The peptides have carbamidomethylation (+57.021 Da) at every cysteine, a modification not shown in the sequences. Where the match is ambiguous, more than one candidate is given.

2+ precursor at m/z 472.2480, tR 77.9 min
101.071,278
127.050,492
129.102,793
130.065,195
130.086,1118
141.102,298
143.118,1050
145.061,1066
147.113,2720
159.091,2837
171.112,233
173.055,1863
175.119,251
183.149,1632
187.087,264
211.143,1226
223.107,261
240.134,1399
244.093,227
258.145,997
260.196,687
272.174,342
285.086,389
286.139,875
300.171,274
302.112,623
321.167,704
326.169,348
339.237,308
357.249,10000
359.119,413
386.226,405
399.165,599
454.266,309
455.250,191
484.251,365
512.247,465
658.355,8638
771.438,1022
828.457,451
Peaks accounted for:
* 147.113 = y1
* 260.196 = y2
* 357.249 = y3
* 658.355 = y5
* 771.438 = y6
* 386.226 = y6 2+
* 828.457 = y7
* 173.055 = b2
* 286.139 = b3
* 129.102 = y1-H2O
* 130.086 = y1-NH3
* 339.237 = y3-H2O
* 454.266 = y4-H2O
* 455.250 = y4-NH3
* 321.167 = y5-NH3 2+
* 145.061 = a2
* 258.145 = a3
* 143.118 = int(GL-CO)
* 171.112 = int(GL)
* 183.149 = int(PI-CO)
* 211.143 = int(PI)
* 272.174 = int(LW-CO)
* 300.171 = int(LW)
* 302.112 = int(WD)
* 326.169 = int(DPI)
* 399.165 = int(WDP)
* 512.247 = int(LWDP)
* 159.091 = imm. W
Proposed sequence: DGLWDPIK
Probability correct: 99%
Close rivals: none in contention
Mods: none; Chemical formula: C44H66N10O13; Precursor mass error: +0.4 ppm; Bonds covered: 6 of 7; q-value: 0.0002; Neutral mass: 942.481 Da; Order taken from the database: W4-D5

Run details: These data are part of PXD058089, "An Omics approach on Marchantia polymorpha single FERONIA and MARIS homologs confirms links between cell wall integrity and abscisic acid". Sampled organism(s): Marchantia polymorpha. The sample: run type: fraction series; material: thallus with rhizoids; pooled conditions: Tak-1, Tak-2, Mpfer-1, Mpmri-1; extract: strong cation exchange fractionation; fraction: SCX fraction 5. Protein cleavage by trypsin. Instrument used: Q Exactive Plus. Fragmentation used: HCD.